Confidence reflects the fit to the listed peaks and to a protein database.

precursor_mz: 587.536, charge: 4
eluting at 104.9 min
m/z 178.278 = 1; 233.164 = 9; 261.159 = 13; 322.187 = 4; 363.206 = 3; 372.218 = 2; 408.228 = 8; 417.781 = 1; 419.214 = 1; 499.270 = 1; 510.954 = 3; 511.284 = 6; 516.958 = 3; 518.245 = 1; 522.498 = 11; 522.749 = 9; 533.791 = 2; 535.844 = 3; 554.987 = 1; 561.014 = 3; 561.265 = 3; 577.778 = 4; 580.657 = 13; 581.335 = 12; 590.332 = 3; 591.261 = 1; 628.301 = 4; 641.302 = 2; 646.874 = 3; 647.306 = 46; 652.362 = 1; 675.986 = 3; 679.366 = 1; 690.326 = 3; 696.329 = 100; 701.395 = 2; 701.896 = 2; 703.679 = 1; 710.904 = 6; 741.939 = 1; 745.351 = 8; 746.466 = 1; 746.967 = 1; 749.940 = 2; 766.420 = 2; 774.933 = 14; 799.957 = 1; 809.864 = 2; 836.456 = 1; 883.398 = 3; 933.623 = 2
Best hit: IFFPSEGSNLTPAHHFQDFR
Reliability: 0.85
Alternatives: another sequence or form, probability 0.15
PTMs: none
Share of listed intensity explained: 65%
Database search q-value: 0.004
Species: Mus musculus
Observed mass: 2346.115 Da
Fragment assignments:
233.164,a2+
261.159,b2+
322.187,y2+
408.228,b3+
522.498,y18++++
522.749,y18++++ isotope
577.778,y9++
628.301,y10++
647.306,y17+++
675.986,b18+++
696.329,y18+++
745.351,y19+++

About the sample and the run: The sample was sourced from Mus musculus. Cross-linking mass spectrometry of mouse hippocampal synaptosomes cross-linked with DSSO to map synaptic protein complexes. Three biologically independent replicates were analysed, each fractionated by strong cation exchange. Sample conditions: material: hippocampal synaptosomes; treatment: DSSO cross-linking. Proteins were cut into peptides with trypsin. The fragmentation method was CID, and the measurements were made on LTQ Orbitrap.